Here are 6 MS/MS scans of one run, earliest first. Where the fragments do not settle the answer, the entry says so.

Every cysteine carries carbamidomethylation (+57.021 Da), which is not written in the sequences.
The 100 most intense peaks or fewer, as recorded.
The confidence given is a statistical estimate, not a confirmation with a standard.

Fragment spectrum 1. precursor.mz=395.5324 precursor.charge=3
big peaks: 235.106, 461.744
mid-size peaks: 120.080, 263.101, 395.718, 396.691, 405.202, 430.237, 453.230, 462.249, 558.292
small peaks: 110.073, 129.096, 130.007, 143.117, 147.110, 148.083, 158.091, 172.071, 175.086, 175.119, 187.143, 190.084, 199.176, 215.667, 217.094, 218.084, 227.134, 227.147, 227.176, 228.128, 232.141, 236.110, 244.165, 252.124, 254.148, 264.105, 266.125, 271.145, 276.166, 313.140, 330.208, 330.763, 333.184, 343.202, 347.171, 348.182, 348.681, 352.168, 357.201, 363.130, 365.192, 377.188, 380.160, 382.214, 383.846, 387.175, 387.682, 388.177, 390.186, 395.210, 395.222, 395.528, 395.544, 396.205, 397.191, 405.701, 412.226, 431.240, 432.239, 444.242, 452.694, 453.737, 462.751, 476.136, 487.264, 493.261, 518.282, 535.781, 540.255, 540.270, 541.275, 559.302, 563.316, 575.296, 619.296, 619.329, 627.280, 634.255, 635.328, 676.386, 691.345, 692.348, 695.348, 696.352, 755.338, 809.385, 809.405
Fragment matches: 175.119 y1; 232.141 y2; 333.184 y3; 430.237 y4; 558.292 y5; 695.348 y6; 348.182 y6(2+); 809.385 y7; 405.202 y7(2+); 461.744 y8(2+); 263.101 b2; 627.280 b5; 755.338 b6; 158.091 y1-NH3; 412.226 y4-H2O; 540.270 y5-H2O; 541.275 y5-NH3; 271.145 y5-NH3(2+); 453.230 y8-NH3(2+); 235.106 a2; 395.528 precursor(3+); 228.128 int. IN; 266.125 int. HQ; 365.192 int. INH; 380.160 int. NHQ; 110.073 imm(H); 120.080 imm(F); 236.110 a2+i; 264.105 b2+i; 348.681 y6(2+)+i; 405.701 y7(2+)+i; 431.240 y4+i; 432.239 y4+2i; 453.737 y8-NH3(2+)+i; 462.249 y8(2+)+i; 462.751 y8(2+)+2i; 559.302 y5+i; 696.352 y6+i
Matches:
1) DFINHQPTGR - very high
Mods: none
Chemical formula: C51H77N17O16
Theoretical neutral mass: 1183.5734 Da
Backbone bonds with an ion: 8 of 9
Order not shown by the fragments: D1-F2

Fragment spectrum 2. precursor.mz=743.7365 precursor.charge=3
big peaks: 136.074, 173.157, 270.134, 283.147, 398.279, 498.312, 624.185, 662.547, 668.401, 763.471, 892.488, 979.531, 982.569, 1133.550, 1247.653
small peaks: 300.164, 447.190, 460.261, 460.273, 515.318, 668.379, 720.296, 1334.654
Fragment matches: 515.318 y4; 763.471 y6; 892.488 y7; 979.531 y8; 1247.653 y11; 1334.654 y12; 300.164 b3; 498.312 b5; 668.401 b7; 982.569 b10; 1133.550 y10-NH3; 283.147 b3-NH3; 398.279 int. KVVA
Matches:
1) GNKVVAVLNSPGNSETFQIVR - high
Mods: none
Chemical formula: C97H161N29O31
Theoretical neutral mass: 2228.1913 Da
Backbone bonds with an ion: 9 of 20
Order not shown by the fragments: G1-K3, A6-V7, L8-N9, P11-N13, T16-F17, Q18-R21

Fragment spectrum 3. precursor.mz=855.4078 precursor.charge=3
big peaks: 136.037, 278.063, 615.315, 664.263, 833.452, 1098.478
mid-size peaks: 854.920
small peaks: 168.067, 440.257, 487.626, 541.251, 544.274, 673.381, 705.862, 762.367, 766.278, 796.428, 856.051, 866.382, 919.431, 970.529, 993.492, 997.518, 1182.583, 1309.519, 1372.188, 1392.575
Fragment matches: 544.274 y5; 615.315 y6; 762.367 y7; 833.452 y8; 1098.478 b11; 1309.519 b14; 866.382 b18(2+); 664.263 b7-H2O; 1392.575 b15-H2O
Matches:
1) LDHGDGSPFDGPGGTIAHAFAPTNGR - low

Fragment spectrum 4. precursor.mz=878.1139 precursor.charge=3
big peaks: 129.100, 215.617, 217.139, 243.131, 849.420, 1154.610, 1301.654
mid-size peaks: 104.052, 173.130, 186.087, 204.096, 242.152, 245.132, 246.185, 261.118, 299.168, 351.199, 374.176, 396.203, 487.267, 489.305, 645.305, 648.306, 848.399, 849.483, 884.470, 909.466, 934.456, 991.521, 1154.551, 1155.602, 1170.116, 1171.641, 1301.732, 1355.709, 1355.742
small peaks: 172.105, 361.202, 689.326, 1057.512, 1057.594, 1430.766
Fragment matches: 246.185 y2; 361.202 y3; 489.305 y4; 991.521 y9; 1154.610 y10; 1301.654 y11; 884.470 y16(2+); 245.132 b2; 374.176 b3; 487.267 b4; 129.100 y1-H2O; 172.105 y3-H2O(2+); 848.399 b7-NH3; 217.139 a2; 299.168 int. GLQ; 104.052 imm(M); 1155.602 y10+i
Matches:
1) MLELYTNAPGLQFYTSNSLKDVK - high
Mods: none
Chemical formula: C119H186N28O37S
Theoretical neutral mass: 2631.3254 Da
Backbone bonds with an ion: 10 of 22
Order not shown by the fragments: M1-L2, Y5-N7, A8-Q12, T15-L19, V22-K23

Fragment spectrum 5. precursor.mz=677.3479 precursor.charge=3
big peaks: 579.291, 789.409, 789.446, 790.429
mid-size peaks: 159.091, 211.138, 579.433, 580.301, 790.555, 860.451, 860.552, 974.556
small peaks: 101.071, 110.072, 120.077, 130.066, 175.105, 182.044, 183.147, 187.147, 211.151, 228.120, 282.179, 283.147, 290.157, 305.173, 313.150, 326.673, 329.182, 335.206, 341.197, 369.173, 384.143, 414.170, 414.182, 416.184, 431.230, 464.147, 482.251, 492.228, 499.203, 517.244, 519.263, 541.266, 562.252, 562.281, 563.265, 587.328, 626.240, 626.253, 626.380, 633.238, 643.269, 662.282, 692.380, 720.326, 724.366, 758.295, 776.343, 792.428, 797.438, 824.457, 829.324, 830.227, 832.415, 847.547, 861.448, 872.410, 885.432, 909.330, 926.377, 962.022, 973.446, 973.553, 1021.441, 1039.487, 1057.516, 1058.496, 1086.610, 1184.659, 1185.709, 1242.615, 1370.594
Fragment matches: 482.251 y4; 579.291 y5; 290.157 y5(2+); 692.380 y6; 789.409 y7; 860.451 y8; 973.553 y9; 1086.610 y10; 416.184 b4; 517.244 b5; 1057.516 b10; 562.252 y5-NH3; 283.147 b3-H2O; 499.203 b5-H2O; 643.269 b7-H2O; 829.324 b8-H2O; 926.377 b9-H2O; 1039.487 b10-H2O; 282.179 int. IAP; 101.071 imm(Q); 159.091 imm(W); 580.301 y5+i; 861.448 y8+i
Matches:
1) ATQDTGSWPLIAPLPSYGR - high
Mods: none
Chemical formula: C92H140N24O28
Theoretical neutral mass: 2029.0269 Da
Backbone bonds with an ion: 9 of 18
Order not shown by the fragments: A1-D4, G6-P9, S16-R19

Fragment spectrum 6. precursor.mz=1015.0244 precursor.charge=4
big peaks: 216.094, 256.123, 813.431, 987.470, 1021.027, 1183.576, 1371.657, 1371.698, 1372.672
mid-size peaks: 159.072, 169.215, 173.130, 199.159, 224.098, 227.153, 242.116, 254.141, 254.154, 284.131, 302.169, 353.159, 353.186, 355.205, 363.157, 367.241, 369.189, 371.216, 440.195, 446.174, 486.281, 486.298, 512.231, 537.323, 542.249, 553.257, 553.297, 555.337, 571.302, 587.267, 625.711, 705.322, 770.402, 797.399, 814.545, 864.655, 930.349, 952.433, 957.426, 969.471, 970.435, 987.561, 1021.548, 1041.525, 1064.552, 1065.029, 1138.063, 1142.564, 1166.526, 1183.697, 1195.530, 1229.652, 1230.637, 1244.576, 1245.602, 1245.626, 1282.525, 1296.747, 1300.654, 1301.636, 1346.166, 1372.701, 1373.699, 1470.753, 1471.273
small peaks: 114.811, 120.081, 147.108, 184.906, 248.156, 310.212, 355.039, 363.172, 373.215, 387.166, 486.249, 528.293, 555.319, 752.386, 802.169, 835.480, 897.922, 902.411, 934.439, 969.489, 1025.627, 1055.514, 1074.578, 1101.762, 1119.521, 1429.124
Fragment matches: 147.108 y1; 248.156 y2; 813.431 y6; 1041.525 y8; 1142.564 y9; 1229.652 y10; 1300.654 y11; 1371.698 y12; 1470.753 y13; 1021.027 y18(2+); 1064.552 y19(2+); 1138.063 y20(2+); 1245.626 y22(2+); 1119.521 y31(3+); 486.298 b5; 987.470 b11; 1183.576 b13; 770.402 y14-H2O(2+); 1055.514 y19-H2O(2+); 1372.672 y25-NH3(2+); 310.212 b3-H2O; 555.319 b6-H2O; 797.399 b9-H2O; 969.471 b11-H2O; 970.435 b11-NH3; 1166.526 b13-NH3; 216.094 int. SAG; 254.154 int. GPV; 302.169 int. LTS; 387.166 int. DRD; 120.081 imm(F); 1230.637 y10+i; 1301.636 y11+i; 1372.701 y12+i; 1373.699 y12+2i
Matches:
1) ILTSASAGNDGPVLASITNFSPWSLSVAASTIDRDFFTK - high
Mods: none
Chemical formula: C182H282N46O59
Theoretical neutral mass: 4056.0480 Da
Backbone bonds with an ion: 17 of 38
Order not shown by the fragments: I1-A5, S6-G8, N9-G11, P12-V13, L14-I17, T18-N19, P22-S26, I32-D33, R34-F37

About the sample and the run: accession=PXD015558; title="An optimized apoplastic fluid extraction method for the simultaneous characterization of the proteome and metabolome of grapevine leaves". Sample species: Vitis vinifera. The study optimises a vacuum-infiltration-centrifugation method to extract apoplastic fluid from grapevine leaves for simultaneous proteome and metabolome profiling. Two cultivars, Trincadeira and Regent, were sampled from clonal plants. Proteins were fractionated by 1D gel and digested in-gel. Conditions of this sample: material: leaf apoplastic fluid; extract: apoplastic proteins, methanol/ammonium acetate precipitated, in-gel trypsin digest. Enzymatic digestion was performed using trypsin. Instrument | TripleTOF 6600.